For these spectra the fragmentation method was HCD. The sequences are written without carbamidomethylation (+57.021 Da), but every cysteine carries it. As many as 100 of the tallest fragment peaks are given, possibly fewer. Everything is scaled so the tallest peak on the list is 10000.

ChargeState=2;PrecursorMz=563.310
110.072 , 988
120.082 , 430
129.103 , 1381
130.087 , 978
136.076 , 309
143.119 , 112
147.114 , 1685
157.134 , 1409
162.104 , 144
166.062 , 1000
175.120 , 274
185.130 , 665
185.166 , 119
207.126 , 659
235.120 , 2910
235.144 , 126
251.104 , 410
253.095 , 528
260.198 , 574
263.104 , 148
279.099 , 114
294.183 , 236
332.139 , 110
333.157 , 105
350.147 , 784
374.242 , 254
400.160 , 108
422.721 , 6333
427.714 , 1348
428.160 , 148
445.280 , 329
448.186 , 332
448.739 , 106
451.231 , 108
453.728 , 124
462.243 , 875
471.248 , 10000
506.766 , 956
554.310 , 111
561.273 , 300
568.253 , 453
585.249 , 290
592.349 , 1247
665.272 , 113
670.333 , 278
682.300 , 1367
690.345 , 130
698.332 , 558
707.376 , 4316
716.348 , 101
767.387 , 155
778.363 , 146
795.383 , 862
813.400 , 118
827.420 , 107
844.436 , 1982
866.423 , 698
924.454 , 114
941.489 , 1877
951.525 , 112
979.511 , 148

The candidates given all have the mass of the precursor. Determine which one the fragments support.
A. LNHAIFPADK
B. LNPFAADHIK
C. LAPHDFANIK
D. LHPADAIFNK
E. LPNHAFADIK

Candidate C.

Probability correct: 99%
Labelled peaks: 110.072 = immonium H, 120.082 = immonium F, 129.103 = y1-H2O, 130.087 = y1-NH3, 147.114 = y1, 157.134 = a2, 185.130 = b2, 207.126 = internal PH-CO, 235.120 = internal PH, 253.095 = internal HD, 260.198 = y2, 263.104 = internal DF, 333.157 = internal FAN, 350.147 = internal PHD, 374.242 = y3, 422.721 = y7++, 445.280 = y4, 448.186 = internal DFAN, 462.243 = y8-H2O++, 471.248 = y8++, 506.766 = y9++, 554.310 = p-H2O++, 568.253 = internal PHDFA, 592.349 = y5, 682.300 = internal PHDFAN, 690.345 = y6-NH3, 707.376 = y6, 844.436 = y7, 866.423 = b8, 924.454 = y8-NH3, 941.489 = y8, 979.511 = b9